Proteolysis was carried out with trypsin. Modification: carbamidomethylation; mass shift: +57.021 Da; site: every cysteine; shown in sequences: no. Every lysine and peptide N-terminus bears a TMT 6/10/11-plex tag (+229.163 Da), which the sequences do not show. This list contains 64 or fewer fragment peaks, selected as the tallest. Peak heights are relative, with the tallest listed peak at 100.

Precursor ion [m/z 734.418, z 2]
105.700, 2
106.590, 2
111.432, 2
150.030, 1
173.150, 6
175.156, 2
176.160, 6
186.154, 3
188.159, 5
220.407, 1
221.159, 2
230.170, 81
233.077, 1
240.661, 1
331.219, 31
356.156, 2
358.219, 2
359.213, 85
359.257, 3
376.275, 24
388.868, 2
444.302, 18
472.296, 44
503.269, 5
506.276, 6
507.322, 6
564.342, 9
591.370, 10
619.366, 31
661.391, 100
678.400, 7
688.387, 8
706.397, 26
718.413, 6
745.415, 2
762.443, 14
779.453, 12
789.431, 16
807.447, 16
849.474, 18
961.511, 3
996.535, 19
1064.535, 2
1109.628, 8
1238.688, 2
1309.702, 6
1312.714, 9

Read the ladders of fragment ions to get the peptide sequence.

The 2+ precursor at m/z 734.418 corresponds to a neutral mass of 1466.821 Da.

For the y series, read from the C-terminus and start from water plus a proton (19.018):
y1 376.275: +357.257 = K(+229.16)
y2 507.322: +131.047 = M
y3 564.342: +57.020 = G
y4 661.391: +97.049 = P
y5 762.443: +101.052 = T
y6 849.474: +87.031 = S
y7 996.535: +147.061 = F
y8 1109.628: +113.093 = L/I
How far from the last y ion to MH+? 358.20 = E with the terminal +229.16

The b ladder begins at 1.007 (a proton) and is read from the N-terminus:
b1 359.213: +358.206 = E with the terminal +229.16
b2 472.296: +113.083 = L/I
b3 619.366: +147.070 = F
b4 706.397: +87.031 = S
b5 807.447: +101.050 = T
b7 961.511: +154.064 = a gap (could be G + P, in either order)
Whole peptide (MH+, less water) minus the last b ion: 488.31 = a gap (could be K(+229.16) + M, in either order)

EIFSTPGMK is the matched peptide, and its calculated mass is 1466.821 Da. The steps do not tell L from I, so the letters chosen there are not shown by the ladders.

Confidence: 99%
Assignments: 230.170 is intact tag, 331.219 is a1, 359.213 is b1, 376.275 is y1, 444.302 is a2, 472.296 is b2, 507.322 is y2, 564.342 is y3, 591.370 is a3, 619.366 is b3, 661.391 is y4, 678.400 is a4, 688.387 is b4-H2O, 706.397 is b4, 745.415 is y5-NH3, 762.443 is y5, 779.453 is a5, 789.431 is b5-H2O, 807.447 is b5, 849.474 is y6, 961.511 is b7, 996.535 is y7, 1109.628 is y8